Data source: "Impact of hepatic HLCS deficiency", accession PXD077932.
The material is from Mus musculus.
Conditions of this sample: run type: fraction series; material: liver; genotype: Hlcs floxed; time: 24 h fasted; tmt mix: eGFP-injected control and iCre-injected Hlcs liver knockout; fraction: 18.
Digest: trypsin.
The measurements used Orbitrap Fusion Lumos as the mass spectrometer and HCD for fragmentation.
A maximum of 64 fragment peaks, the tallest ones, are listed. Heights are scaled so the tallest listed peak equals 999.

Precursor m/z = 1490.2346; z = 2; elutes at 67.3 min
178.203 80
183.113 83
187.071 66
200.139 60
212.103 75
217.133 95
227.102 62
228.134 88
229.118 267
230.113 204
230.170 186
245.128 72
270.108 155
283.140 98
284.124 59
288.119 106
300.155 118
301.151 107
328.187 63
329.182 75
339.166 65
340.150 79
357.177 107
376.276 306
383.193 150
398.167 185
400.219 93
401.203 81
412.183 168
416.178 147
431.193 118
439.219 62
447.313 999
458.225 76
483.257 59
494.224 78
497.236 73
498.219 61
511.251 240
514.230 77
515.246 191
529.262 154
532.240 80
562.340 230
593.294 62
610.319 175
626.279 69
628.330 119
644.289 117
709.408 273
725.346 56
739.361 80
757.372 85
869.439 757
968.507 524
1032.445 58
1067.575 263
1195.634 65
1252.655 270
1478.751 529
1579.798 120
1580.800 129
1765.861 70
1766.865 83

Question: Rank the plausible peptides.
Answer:
* IDATQVEVNPFGETPEGQVVC[Carbamidomethyl]FDAK[TMT6plex] - 99%

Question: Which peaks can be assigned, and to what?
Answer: 447.313 y2; 869.439 y5; 1478.751 y11; 968.507 y6; 376.276 y1; 709.408 y4; 1252.655 y9; 229.118 b2; 1067.575 y7; 511.251 b5-H2O; 562.340 y3; 230.113 int(TQ); 230.170 tag ion; 610.319 b6-H2O; 412.183 int(PEGQ); 270.108 int(DAT-H2O); 529.262 b5; 383.193 b4-H2O; 416.178 int(DATQ); 1580.800 y12 iso1; 1579.798 y12; 628.330 b6; 300.155 b3; 431.193 int(PFGE); 357.177 int(QVE); 301.151 int(ATQ); 288.119 int(DAT); 283.140 int(ATQ-H2O); 217.133 int(PF-CO); 400.219 int(ATQV); 228.134 int(QV); 757.372 b7; 1766.865 y14 iso1; 401.203 b4; 739.361 b7-H2O; 532.240 int(PFGET); 458.225 int(TQVE); 212.103 int(NP); 329.182 int(TQV); 245.128 int(PF); 1765.861 y14; 187.071 int(DA); 339.166 int(QVE-H2O); 1195.634 y8; 328.187 int(VEV); 227.102 int(PE); 200.139 int(QV-CO); 284.124 int(PEG)

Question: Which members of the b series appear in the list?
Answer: b2, b3, b4, b5, b6 and b7.

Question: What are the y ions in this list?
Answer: y1, y2, y3, y4, y5, y6, y7, y8, y9, y11, y12 and y14.

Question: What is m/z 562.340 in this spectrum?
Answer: The peak at m/z 562.340 is the ion y3, which here means the last 3 residues (DAK), charge 1+.

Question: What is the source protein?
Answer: Succinate--CoA ligase [GDP-forming] subunit beta, mitochondrial (Suclg2, Q9Z2I8), residues 236 to 260.